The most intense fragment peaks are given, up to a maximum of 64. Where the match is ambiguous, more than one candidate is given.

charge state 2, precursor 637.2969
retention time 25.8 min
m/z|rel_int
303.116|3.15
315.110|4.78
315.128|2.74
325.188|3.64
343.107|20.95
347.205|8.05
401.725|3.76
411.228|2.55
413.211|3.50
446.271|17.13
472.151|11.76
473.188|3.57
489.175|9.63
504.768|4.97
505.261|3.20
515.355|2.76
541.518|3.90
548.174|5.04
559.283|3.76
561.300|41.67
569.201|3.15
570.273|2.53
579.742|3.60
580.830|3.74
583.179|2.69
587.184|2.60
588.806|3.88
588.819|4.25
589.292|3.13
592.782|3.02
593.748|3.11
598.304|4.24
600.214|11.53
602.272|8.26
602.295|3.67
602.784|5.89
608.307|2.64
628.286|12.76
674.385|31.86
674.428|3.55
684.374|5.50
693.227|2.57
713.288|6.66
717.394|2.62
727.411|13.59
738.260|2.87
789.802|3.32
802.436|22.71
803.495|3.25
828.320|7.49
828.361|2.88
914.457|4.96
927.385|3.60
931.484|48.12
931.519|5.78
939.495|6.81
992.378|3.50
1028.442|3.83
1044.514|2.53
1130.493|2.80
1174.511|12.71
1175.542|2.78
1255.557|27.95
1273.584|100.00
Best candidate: VY(ph)EQLDVTAR
P(correct): 99%
Elemental formula: C52H85N14O21P; Precursor error: +3.2 ppm; Explained intensity: 65%; Organism: Homo sapiens; Residues the ladder does not order: A9-R10
Assigned peaks:
a2	315.110
b2	343.107
y3	347.205
y7++	401.725
y4	446.271
b3	472.151
y5	561.300
b4-NH3	583.179
b4	600.214
prec-H2O++	628.286
y6	674.385
b5	713.288
y7	802.436
b6	828.320
y8-NH3	914.457
b7	927.385
y8	931.484
b8	1028.442
y9	1174.511
prec	1273.584

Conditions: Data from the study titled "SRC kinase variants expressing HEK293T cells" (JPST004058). Source organism: Homo sapiens. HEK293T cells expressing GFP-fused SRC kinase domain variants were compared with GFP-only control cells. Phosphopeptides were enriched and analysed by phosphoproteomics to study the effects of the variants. Conditions of this sample: strain: HEK293T; material: cell lysate; extract: TiO2 phosphopeptide enrichment. For digestion, trypsin was used.